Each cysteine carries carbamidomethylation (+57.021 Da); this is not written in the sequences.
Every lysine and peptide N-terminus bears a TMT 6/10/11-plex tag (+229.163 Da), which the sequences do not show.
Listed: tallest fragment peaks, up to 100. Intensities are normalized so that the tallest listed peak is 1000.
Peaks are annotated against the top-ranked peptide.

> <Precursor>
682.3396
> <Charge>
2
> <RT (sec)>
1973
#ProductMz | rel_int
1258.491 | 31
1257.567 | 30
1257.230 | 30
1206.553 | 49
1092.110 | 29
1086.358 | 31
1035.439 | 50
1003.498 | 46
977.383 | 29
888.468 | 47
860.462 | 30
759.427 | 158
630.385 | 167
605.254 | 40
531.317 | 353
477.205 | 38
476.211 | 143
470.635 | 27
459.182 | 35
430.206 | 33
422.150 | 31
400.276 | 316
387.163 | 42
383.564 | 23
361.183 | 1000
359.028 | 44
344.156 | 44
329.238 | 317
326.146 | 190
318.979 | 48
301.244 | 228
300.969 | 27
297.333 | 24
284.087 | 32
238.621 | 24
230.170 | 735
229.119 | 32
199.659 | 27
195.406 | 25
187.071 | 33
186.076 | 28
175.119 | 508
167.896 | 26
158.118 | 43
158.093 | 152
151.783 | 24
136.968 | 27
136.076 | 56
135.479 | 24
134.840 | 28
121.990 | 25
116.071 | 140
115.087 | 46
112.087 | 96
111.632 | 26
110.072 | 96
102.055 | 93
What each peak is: y1+ +R = 175.12, y3+ +GE = 361.18, y4+ +N[+0.9840] = 476.21, y5+ +E = 605.25, y9+ = 1035.44, b1+ +V = 329.24, b2+ +A = 400.28, b3+ +M = 531.32, b4+ +V = 630.39, b5+ +E = 759.43, b6+ +E = 888.47, b7+ +N[+0.9840] = 1003.50, y1-NH3+ = 158.09, y3-NH3+ = 344.16, y4-NH3+ = 459.18, a1+ = 301.24, internal GE = 187.07, internal VE = 229.12, E immonium = 102.06, R-NH3 immonium = 112.09, cleaved tag = 230.17
Assignment: VAMVEEN[+0.9840]GER
ID confidence: high
Competing matches: n/a
Calculated mass: 1362.6652 Da | Intensity explained: 76% | Taxon: Mus musculus | Precursor neutral mass: 1362.665 Da

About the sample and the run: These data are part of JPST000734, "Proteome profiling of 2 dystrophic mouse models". Source species: Mus musculus. The peptides come from proteins digested with trypsin. Recorded with HCD fragmentation (instrument: Q Exactive).